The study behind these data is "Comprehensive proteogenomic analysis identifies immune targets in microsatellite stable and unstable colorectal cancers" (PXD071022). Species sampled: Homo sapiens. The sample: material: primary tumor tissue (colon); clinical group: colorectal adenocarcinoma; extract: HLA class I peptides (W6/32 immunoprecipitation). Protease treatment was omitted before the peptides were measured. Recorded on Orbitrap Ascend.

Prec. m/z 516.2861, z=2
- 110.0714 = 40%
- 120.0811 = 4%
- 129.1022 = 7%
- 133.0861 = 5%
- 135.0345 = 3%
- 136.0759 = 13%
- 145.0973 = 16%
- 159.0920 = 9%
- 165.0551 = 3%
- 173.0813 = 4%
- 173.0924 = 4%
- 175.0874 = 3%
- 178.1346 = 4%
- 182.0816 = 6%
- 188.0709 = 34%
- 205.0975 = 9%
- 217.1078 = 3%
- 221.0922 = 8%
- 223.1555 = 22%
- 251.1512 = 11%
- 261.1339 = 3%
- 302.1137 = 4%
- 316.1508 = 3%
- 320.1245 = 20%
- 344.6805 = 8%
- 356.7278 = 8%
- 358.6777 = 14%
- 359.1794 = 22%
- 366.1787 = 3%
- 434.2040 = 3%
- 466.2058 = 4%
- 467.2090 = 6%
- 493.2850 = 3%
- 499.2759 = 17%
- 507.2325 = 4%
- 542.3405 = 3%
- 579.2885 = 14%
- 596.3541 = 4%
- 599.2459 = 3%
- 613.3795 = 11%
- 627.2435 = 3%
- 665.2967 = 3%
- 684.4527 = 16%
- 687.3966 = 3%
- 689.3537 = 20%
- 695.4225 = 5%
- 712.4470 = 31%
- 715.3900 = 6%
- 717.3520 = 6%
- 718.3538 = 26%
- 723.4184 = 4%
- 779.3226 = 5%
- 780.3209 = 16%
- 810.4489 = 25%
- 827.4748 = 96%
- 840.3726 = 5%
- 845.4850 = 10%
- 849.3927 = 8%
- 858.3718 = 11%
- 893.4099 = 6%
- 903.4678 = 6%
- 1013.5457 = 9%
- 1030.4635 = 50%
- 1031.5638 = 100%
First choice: KGRTVAVDW
Chance of being right: 99%
Monoisotopic mass: 1030.5560 Da; Backbone bonds with an ion: 5 of 8; Species: Homo sapiens; Order not fixed by the main ion series: G2-V5
Annotation:
parent 1031.5638
b8 827.4748
b7 712.4470
b8-NH3 810.4489
y2 320.1245
a7 684.4527
b6 613.3795
y1 205.0975
W immonium 159.0920
b7 2+ 356.7278
y8 903.4678
b7-NH3 695.4225
y2-H2O 302.1137
b6-NH3 596.3541
b5 542.3405